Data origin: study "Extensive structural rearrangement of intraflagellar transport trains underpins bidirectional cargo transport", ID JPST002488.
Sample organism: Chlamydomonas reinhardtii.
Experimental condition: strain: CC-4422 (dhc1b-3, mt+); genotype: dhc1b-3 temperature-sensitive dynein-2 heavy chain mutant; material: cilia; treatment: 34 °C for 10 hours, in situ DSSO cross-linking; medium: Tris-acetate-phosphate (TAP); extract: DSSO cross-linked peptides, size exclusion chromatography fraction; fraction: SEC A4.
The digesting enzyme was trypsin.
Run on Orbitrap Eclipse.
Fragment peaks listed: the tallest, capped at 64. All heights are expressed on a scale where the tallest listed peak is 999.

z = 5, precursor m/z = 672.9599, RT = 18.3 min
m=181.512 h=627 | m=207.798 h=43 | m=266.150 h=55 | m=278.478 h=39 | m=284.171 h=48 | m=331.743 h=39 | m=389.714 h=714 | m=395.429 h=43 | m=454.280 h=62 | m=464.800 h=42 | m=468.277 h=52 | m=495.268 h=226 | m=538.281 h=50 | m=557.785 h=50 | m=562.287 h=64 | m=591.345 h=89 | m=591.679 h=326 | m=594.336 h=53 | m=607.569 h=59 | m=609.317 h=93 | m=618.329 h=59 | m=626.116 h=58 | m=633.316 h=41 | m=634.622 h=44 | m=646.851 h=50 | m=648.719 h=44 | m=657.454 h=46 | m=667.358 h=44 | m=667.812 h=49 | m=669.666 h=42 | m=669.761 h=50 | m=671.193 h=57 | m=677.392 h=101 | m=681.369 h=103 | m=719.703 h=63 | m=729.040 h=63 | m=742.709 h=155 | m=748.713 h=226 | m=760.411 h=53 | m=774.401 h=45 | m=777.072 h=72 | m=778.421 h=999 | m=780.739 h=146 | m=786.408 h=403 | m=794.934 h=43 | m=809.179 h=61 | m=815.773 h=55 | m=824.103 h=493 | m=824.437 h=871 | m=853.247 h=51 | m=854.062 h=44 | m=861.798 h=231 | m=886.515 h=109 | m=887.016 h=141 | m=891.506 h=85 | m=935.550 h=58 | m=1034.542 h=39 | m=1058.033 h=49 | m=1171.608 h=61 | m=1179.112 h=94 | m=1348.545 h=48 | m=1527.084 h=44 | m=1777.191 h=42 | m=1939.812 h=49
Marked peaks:
284.171 y2+
389.714 y7++
468.277 b8++
495.268 y4+
594.336 y5+
681.369 y6+
719.703 b19+++
748.713 b20+++
760.411 y7-H2O+
777.072 y21+++
778.421 y7+
786.408 b21+++
824.103 b22+++
824.437 b22+++ iso1
861.798 b23+++
891.506 y8+
935.550 b8+
1179.112 b21++
Match: KVQVVFPHPDVEKHC[Carbamidomethyl]AGVESLLLPSVPNHK
Assignment confidence: 90%
Calculated mass: 3359.7813 Da | Intensity explained: 57% | Backbone bonds with an ion: 11 of 29 | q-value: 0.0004 | Protein match: Uncharacterized protein (CHLRE_13g583250v5, A0A2K3D0I6)